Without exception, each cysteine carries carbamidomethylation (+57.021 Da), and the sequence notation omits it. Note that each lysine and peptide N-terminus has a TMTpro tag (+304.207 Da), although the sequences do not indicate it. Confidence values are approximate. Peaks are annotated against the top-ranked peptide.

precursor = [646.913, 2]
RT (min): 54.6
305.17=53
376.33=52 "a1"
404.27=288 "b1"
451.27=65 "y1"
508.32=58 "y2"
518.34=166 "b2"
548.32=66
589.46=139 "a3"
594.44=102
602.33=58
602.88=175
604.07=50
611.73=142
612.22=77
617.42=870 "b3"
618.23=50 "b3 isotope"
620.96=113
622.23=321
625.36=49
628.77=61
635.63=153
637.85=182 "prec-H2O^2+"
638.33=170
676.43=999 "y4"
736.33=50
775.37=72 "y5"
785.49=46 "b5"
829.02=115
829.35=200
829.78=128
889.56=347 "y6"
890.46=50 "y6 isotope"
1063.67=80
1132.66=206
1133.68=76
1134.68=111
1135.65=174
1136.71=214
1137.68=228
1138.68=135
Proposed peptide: VNVPAGK
Match confidence: confident, 99%
Calculated monoisotopic mass: 1291.8109 Da
Matched intensity: 51%
From protein: Putative secreted protein (KY5_6592c, A0A291QIJ2)
Residues: 278-284
Protein's organism: Streptomyces formicae

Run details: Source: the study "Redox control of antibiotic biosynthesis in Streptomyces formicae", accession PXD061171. Species: Streptomyces formicae. Experimental condition: material: whole-cell biomass; medium: SFM agar; time: 5 days growth. Protease for the digest: trypsin. Tandem mass spectra were obtained on Orbitrap Eclipse by means of CID fragmentation. Fragment m/z values are accurate only to about 0.5.